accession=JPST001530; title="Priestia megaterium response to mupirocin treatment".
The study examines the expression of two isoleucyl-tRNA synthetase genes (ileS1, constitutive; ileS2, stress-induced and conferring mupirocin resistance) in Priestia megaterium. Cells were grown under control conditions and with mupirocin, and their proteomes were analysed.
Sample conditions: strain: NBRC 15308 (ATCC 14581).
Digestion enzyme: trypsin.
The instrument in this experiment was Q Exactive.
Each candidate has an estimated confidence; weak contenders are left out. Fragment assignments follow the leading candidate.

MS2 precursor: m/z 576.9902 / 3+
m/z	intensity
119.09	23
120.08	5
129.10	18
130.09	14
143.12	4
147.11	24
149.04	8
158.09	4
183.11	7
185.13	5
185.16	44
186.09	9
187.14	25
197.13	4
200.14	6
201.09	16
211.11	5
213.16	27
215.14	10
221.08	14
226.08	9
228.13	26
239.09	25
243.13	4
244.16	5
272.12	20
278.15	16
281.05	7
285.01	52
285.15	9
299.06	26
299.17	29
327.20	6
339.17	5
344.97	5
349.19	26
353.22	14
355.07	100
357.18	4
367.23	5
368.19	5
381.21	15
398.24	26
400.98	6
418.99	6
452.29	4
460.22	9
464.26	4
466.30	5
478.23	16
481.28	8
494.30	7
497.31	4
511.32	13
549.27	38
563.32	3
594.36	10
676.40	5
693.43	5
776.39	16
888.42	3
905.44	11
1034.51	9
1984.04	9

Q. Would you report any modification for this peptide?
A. No modification to report.

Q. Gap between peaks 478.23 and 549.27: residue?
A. The two peaks differ by 71.04; this matches alanine (A), residue mass 71.04.

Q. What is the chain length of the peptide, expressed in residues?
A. 16 residues.

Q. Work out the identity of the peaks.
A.
147.11 y1 +K
278.15 y2 +M
349.19 y3 +A
478.23 y4 +E
549.27 y5 +A
776.39 y7 +NL
905.44 y8 +E
213.16 b2 +IV
511.32 b5 +LNA
129.10 y1-H2O
130.09 y1-NH3
460.22 y4-H2O
888.42 y8-NH3
494.30 b5-NH3
693.43 b7-H2O
185.16 a2
272.12 int(AEA)
285.15 int(NAV)
299.17 int(LNA)
327.20 int(VLN)
339.17 int(IEN-H2O)
357.18 int(IEN)
398.24 int(VLNA)

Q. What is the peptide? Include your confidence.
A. IVLNAVTIENLAEAMK (confident)